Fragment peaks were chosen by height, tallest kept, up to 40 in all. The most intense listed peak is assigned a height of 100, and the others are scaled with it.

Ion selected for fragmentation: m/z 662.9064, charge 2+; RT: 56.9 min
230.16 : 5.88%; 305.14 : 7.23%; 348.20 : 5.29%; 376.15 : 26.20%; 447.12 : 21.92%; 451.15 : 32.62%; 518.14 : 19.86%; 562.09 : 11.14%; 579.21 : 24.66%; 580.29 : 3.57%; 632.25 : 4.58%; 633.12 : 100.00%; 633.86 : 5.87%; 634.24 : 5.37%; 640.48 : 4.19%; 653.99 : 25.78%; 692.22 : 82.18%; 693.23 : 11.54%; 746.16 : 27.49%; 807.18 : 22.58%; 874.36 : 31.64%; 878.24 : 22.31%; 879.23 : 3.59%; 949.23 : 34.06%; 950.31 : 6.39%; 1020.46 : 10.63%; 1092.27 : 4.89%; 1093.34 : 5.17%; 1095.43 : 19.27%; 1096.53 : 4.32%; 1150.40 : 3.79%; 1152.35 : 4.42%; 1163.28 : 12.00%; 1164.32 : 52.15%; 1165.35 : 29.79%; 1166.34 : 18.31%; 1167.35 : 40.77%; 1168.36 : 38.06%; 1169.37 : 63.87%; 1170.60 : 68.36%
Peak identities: 348.20 a1 | 376.15 b1 | 447.12 b2 | 451.15 y1 | 518.14 b3 | 562.09 y2-NH3 | 579.21 y2 | 580.29 y2 isotope | 633.12 b4 | 653.99 precursor-H2O++ | 692.22 y3 | 693.23 y3 isotope | 746.16 b5 | 807.18 y4 | 874.36 b6 | 878.24 y5 | 879.23 y5 isotope | 949.23 y6 | 950.31 y6 isotope
Peptide: (tmtpro)-AAADIQK(tmtpro) (prob. 99%)
Modifications: a TMTpro tag on the N-terminus and a TMTpro tag on K7
Elemental formula: C46[13C]14H103N11[15N]4O17
Cleavages seen: 6 of 6

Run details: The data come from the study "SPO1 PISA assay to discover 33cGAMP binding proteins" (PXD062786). The sample originates from Bacillus phage SPO1. Protease used: trypsin. For these measurements the instrument was Orbitrap Eclipse and fragmentation was done by CID. Fragment tolerance: 0.5 m/z.